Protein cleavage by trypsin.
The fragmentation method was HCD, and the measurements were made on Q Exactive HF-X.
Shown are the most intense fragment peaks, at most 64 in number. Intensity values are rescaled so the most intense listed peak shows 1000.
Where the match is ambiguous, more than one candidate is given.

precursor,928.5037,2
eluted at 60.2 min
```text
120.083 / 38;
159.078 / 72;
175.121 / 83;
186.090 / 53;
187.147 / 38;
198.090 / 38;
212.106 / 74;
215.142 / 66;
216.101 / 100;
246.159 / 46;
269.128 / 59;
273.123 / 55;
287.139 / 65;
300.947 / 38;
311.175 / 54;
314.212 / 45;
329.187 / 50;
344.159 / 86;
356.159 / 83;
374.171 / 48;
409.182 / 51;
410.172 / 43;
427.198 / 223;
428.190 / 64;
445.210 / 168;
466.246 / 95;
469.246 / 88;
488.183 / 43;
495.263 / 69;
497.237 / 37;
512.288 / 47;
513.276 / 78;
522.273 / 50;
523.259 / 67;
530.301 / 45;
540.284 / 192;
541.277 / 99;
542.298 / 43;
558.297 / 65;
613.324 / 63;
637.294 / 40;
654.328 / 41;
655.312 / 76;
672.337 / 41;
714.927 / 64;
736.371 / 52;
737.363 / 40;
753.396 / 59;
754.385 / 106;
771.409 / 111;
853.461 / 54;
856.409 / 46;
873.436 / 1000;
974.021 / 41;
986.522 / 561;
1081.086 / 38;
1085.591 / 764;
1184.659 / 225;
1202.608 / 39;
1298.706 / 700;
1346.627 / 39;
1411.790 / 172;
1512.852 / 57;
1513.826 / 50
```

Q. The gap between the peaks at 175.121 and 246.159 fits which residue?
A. The gap amounts to 71.038; the matching residue is alanine (A) at residue mass 71.037.

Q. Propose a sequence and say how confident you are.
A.
1) ASANTINVVLPYFGYAR: near certain, 99%

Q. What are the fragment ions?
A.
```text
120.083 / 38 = imm. F;
159.078 / 72 = b2;
175.121 / 83 = y1;
186.090 / 53 = int. AN;
187.147 / 38 = int. TI-CO;
198.090 / 38 = int. NT-H2O;
212.106 / 74 = b3-H2O;
215.142 / 66 = int. TI;
216.101 / 100 = int. NT;
246.159 / 46 = y2;
269.128 / 59 = int. ANT-H2O;
273.123 / 55 = int. SAN;
287.139 / 65 = int. ANT;
300.947 / 38 = ?;
311.175 / 54 = int. NTI-H2O;
314.212 / 45 = ?;
329.187 / 50 = int. NTI;
344.159 / 86 = b4;
356.159 / 83 = ?;
374.171 / 48 = int. SANT;
409.182 / 51 = ?;
410.172 / 43 = ?;
427.198 / 223 = b5-H2O;
428.190 / 64 = ?;
445.210 / 168 = b5;
466.246 / 95 = y4;
469.246 / 88 = ?;
488.183 / 43 = ?;
495.263 / 69 = ?;
497.237 / 37 = ?;
512.288 / 47 = ?;
513.276 / 78 = ?;
522.273 / 50 = ?;
523.259 / 67 = ?;
530.301 / 45 = a6;
540.284 / 192 = b6-H2O;
541.277 / 99 = ?;
542.298 / 43 = ?;
558.297 / 65 = b6;
613.324 / 63 = ?;
637.294 / 40 = ?;
654.328 / 41 = b7-H2O;
655.312 / 76 = b7-NH3;
672.337 / 41 = b7;
714.927 / 64 = ?;
736.371 / 52 = ?;
737.363 / 40 = ?;
753.396 / 59 = b8-H2O;
754.385 / 106 = b8-NH3;
771.409 / 111 = b8;
853.461 / 54 = ?;
856.409 / 46 = y7-NH3;
873.436 / 1000 = y7;
974.021 / 41 = ?;
986.522 / 561 = y8;
1081.086 / 38 = ?;
1085.591 / 764 = y9;
1184.659 / 225 = y10;
1202.608 / 39 = ?;
1298.706 / 700 = y11;
1346.627 / 39 = ?;
1411.790 / 172 = y12;
1512.852 / 57 = y13;
1513.826 / 50 = ?
```

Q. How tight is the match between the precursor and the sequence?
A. The calculated m/z equals 928.4887; accordingly, the error equals +16.2 ppm.